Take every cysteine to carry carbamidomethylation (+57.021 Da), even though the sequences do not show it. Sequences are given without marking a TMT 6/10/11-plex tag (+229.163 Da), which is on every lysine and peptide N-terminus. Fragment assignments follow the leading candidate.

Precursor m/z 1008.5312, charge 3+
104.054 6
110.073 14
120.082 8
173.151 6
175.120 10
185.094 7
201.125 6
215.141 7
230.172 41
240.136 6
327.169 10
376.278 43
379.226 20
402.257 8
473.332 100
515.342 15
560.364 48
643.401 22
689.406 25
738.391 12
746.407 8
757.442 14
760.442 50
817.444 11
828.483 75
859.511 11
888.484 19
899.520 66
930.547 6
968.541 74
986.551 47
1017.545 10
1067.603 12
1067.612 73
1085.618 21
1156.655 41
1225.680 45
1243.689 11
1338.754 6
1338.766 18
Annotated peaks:
- immonium M, 104.054
- SP internal, 185.094
- SL internal, 201.125
- LT internal, 215.141
- cleaved tag, 230.172
- y1, 376.278
- b2, 402.257
- y2, 473.332
- b3, 515.342
- y3, 560.364
- b4, 643.401
- y4, 689.406
- b5, 757.442
- y5, 760.442
- b6, 828.483
- y6, 859.511
- b7, 899.520
- y7, 930.547
- b8-H2O, 968.541
- b8, 986.551
- b9-H2O, 1067.603
- b9, 1085.618
- b10, 1156.655
- b11-H2O, 1225.680
- b11, 1243.689
- b12-H2O, 1338.754
Best match: TALQNAASVASLM(+15.99)LTTDCAVAESPK (firm, 99%)
Modifications: oxidation on M13
Share of listed intensity explained: 78%
Bonds covered: 17 of 24
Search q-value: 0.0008
Measured neutral mass: 3022.572 Da
Stretches of unproven order: T1-A2, L12-C18

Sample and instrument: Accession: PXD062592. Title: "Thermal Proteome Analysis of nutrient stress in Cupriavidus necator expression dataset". Organism(s): Cupriavidus necator H16. Conditions of this sample: strain: H16; material: cells. Proteins were cut into peptides with trypsin. Spectra from Q Exactive. Processing: isotope clusters collapsed and converted to charge 1; other peaks left as measured.